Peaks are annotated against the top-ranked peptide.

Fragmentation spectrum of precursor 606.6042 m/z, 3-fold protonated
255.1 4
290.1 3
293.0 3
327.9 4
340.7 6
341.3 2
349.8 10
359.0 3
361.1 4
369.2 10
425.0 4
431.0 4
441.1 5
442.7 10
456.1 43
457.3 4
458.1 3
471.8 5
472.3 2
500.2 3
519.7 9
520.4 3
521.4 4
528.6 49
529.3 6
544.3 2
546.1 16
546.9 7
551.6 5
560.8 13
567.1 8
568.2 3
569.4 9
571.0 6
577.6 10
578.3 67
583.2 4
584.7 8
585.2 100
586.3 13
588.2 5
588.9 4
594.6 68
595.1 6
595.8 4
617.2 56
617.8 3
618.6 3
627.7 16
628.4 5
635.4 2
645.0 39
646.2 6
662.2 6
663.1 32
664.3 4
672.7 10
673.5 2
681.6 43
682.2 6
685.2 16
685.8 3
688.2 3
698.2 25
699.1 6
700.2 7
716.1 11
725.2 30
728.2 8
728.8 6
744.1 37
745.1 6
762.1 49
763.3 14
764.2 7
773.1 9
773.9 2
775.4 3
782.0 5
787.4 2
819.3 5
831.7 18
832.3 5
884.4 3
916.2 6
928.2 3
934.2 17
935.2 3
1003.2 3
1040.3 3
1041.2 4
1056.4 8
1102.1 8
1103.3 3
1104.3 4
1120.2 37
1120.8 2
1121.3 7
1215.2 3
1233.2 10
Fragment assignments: y2 +VH (255.1), y3 +N (369.2), y4 +S (456.1), y5 +E (585.2), y6 +L (698.2), y6^2+ (349.8), y7 +W (884.4), y7^2+ (442.7), y8^2+ +D (500.2), y9 +G (1056.4), y9^2+ (528.6), y10^2+ +V (578.3), y11^2+ +V (627.7), y12^2+ +D (685.2), b6 (663.1), b7 +V (762.1), b8 +G (819.3), b9 +D (934.2), b10 +W (1120.2), b10^2+ (560.8), b11 +L (1233.2), b11^2+ (617.2), b12^2+ +E (681.6), b13^2+ +S (725.2), b15^2+ +NV (831.7), y5-18 (567.1), y9-18^2+ (519.7), b4-18 (431.0), b5-18 (546.1), b6-18 (645.0), b7-18 (744.1), b12-18^2+ (672.7), b13-18^2+ (716.1), y4 isotope (457.3), b5-18 isotope (546.9), y5 isotope (586.3), b6-18 isotope (646.2), y6 isotope (699.1), b7-18 isotope (745.1), b9 isotope (935.2)
Sequence: EGDFDVVGDWLESNVH, probability 0.99
Mods: none
Molecular formula: C80H112N20O29
Precursor mass error: +0.2 ppm
Matched intensity: 71%
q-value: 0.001
Species: Halobacterium salinarum
Order not shown by the fragments: E1-F4

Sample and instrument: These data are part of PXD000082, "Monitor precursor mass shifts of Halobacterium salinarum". Organisms in this study: Halobacterium salinarum and Homo sapiens. Recorded for this sample: strain: NRC-1; material: gas vesicle-depleted cell lysate; medium: complex Halobacterium medium with trace metals (CM+). Proteolytic enzyme: trypsin. The mass spectrometer used was LTQ Orbitrap, with CID as the fragmentation method. MS2 resolution: low (0.5 m/z tolerance).